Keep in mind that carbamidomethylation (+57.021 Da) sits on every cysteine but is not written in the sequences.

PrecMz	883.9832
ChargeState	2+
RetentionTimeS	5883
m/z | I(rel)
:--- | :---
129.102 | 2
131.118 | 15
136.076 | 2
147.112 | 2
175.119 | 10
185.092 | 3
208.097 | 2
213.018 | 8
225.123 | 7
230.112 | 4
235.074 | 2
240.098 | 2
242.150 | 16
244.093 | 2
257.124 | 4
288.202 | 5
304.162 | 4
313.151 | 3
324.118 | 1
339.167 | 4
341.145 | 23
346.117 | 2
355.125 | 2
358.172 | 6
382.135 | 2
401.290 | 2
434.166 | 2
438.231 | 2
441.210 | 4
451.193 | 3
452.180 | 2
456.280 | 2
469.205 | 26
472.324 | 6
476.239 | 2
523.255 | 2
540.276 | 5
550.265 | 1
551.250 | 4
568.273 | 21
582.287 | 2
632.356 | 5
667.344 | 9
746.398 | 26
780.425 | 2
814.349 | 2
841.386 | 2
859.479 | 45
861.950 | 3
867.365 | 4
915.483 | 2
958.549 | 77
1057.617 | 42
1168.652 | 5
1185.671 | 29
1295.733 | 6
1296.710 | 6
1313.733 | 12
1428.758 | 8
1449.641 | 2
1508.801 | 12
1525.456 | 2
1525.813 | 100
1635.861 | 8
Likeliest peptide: LQPDQQVVINCAIIR, almost certain, 99%
PTMs: only the fixed ones
Intensity explained: 81%
Organism: Rattus norvegicus
Measured neutral mass: 1765.952 Da
Order taken from the database: L1-Q2
Assignments:
175.12,y1
225.12,b2-NH3
242.15,b2
244.09,DQ internal
257.12,QQ internal
288.20,y2
341.15,QPD internal
346.12,NCA internal
401.29,y3
469.21,QPDQ internal
472.32,y4
568.27,PDQQV internal
582.29,b5
632.36,y5
667.34,PDQQVV internal
746.40,y6
859.48,y7
958.55,y8
1057.62,y9
1168.65,y10-NH3
1185.67,y10
1296.71,y11-NH3
1313.73,y11
1428.76,y12
1508.80,y13-NH3
1525.81,y13
1635.86,y14-H2O

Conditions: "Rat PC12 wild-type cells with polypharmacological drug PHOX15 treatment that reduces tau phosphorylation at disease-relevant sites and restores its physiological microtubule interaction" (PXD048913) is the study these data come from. Species of origin: Rattus norvegicus. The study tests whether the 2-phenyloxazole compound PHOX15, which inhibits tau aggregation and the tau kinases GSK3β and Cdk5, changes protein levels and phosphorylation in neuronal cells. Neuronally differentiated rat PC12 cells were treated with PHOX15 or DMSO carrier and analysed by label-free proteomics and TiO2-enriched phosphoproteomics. Proteolytic enzyme: trypsin. The instrument was Q Exactive.